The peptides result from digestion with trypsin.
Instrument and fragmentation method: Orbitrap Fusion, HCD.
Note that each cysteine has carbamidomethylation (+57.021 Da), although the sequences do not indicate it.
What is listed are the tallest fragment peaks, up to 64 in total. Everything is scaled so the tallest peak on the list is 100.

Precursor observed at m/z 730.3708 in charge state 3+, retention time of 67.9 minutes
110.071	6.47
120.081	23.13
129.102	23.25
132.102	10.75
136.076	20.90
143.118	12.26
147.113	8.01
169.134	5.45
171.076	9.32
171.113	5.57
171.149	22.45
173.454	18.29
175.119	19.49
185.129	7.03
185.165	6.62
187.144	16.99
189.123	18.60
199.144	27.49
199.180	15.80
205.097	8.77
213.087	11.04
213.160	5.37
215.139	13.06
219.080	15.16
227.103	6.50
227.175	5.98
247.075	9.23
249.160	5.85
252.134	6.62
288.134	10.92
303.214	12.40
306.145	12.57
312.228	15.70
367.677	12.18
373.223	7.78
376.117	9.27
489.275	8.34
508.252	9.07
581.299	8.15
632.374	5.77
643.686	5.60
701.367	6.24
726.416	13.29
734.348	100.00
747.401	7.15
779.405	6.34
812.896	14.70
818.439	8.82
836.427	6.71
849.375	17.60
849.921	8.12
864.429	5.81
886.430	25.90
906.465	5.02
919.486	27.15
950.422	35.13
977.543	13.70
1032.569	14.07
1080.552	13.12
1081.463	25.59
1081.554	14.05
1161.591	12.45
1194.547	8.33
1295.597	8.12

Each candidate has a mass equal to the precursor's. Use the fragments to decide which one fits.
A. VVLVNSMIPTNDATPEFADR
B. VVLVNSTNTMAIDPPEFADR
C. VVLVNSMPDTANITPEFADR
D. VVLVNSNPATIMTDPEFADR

Choose D, VVLVNSNPATIMTDPEFADR. Matched fragment ions of the b and y series: 6 for A, 6 for B, 6 for C and 12 for D.

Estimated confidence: near certain
Assignments: 120.081 -> imm. F; 171.149 -> a2; 175.119 -> y1; 199.144 -> b2; 312.228 -> b3; 367.677 -> y6++; 508.252 -> y4; 726.416 -> b7; 734.348 -> y6; 849.375 -> y7; 950.422 -> y8; 977.543 -> b10-H2O; 1081.463 -> y9; 1194.547 -> y10; 1295.597 -> y11